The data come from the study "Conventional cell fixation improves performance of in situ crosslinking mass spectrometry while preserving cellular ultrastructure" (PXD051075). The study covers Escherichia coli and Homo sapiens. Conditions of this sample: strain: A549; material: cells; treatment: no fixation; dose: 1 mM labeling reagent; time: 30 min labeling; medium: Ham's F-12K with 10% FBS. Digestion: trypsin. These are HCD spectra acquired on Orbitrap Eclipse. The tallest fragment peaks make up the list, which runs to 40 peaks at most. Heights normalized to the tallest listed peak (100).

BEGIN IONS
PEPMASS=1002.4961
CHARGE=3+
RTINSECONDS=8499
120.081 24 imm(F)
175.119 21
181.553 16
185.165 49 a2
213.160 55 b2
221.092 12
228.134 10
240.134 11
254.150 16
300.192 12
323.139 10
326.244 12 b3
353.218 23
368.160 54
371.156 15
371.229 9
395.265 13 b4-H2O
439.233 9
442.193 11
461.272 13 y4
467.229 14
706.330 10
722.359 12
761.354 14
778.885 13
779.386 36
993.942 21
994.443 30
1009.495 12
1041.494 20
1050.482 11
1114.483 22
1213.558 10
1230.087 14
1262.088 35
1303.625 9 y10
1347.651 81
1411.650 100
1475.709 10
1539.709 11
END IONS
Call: VIISAPSADAPMFVM[Oxidation]GVNHEK[Propionyl]YDNSLK, probability 25% / VIISAPSADAPM[Oxidation]FVMGVNHEK[Propionyl]YDNSLK, probability 10%